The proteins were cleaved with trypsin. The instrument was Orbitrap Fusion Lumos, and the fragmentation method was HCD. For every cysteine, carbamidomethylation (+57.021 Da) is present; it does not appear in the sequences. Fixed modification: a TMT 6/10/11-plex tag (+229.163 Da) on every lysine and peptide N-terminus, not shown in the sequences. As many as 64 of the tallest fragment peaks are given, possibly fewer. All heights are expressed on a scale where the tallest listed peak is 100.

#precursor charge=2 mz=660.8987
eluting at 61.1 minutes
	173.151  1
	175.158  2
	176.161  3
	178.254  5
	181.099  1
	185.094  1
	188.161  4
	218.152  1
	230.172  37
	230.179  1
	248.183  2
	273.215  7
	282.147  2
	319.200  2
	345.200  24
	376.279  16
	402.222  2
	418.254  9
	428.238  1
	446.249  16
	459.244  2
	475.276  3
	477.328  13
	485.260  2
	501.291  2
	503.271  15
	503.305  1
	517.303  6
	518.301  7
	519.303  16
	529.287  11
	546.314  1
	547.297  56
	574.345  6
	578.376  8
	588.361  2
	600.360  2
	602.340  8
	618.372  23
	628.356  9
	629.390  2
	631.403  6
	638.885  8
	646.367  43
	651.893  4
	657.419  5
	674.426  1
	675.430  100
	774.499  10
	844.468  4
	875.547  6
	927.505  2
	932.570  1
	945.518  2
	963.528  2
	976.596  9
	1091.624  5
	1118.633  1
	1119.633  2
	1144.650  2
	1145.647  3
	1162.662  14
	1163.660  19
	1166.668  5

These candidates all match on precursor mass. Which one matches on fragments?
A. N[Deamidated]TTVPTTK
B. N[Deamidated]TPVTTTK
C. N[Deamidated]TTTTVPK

Option A. b and y ions with a match: 13 for A, 9 for B and 8 for C.

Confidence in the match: 99%
Fragment annotation: 230.172 = tag ion, 345.200 = b1, 376.279 = y1, 418.254 = a2, 428.238 = b2-H2O, 446.249 = b2, 477.328 = y2, 519.303 = a3, 529.287 = b3-H2O, 547.297 = b3, 578.376 = y3, 618.372 = a4, 628.356 = b4-H2O, 646.367 = b4, 651.893 = prec-H2O^2, 657.419 = y4-H2O, 675.430 = y4, 774.499 = y5, 844.468 = b6, 875.547 = y6, 927.505 = b7-H2O, 945.518 = b7, 976.596 = y7